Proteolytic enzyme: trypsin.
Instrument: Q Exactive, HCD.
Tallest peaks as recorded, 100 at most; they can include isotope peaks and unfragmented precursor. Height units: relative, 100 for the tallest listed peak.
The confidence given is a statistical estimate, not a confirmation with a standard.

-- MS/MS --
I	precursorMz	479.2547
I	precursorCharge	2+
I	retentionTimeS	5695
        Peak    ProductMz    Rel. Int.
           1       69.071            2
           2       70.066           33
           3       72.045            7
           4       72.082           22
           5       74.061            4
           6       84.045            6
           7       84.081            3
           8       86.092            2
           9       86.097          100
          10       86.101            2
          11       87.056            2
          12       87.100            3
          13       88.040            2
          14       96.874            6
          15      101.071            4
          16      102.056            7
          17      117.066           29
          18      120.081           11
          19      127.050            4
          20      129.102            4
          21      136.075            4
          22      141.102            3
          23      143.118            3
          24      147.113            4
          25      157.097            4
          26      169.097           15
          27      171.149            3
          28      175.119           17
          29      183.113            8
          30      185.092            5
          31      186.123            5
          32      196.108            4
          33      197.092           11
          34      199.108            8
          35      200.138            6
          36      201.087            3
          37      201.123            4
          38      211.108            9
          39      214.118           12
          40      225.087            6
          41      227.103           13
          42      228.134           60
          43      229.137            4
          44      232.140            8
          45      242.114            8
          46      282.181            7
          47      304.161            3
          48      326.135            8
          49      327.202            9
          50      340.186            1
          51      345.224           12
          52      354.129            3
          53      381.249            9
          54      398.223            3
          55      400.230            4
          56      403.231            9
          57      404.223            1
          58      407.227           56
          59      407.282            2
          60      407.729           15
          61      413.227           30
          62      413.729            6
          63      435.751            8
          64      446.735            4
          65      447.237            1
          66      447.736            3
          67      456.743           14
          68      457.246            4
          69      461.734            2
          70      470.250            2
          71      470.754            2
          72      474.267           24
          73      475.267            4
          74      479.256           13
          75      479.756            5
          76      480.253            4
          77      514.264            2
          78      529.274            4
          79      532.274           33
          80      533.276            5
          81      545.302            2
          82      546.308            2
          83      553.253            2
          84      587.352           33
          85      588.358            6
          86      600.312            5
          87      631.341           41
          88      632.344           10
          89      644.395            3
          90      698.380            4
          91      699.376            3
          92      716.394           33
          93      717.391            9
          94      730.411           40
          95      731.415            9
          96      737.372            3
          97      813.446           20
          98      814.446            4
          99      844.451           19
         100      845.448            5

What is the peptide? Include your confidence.
[Carbamidomethyl]-SPELEIGR [0.85]

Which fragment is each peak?
y1+ = 175.119, y2+ = 232.140, y3+ = 345.224, y4+ = 474.267, y5+ = 587.352, y6+ = 716.394, y7+ = 813.446, y7++ = 407.227, b2+ = 242.114, y6-H2O+ = 698.380, y7-H2O++ = 398.223, a1+ = 117.066, a2+ = 214.118, parent-H2O++ = 470.250, parent++ = 479.256, int(PE-CO) = 199.108, int(PE) = 227.103, int(PEL) = 340.186, P immonium = 70.066, E-H2O immonium = 84.045, L/I immonium = 86.097, E immonium = 102.056, L/I immonium M+1 = 87.100, y7++ M+1 = 407.729, parent-H2O++ M+1 = 470.754, y4+ M+1 = 475.267, parent++ M+1 = 479.756, y5+ M+1 = 588.358, y6+ M+1 = 717.391, y7+ M+1 = 814.446

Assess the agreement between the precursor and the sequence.
The error is +2.2 ppm, given a calculated m/z of 479.2536.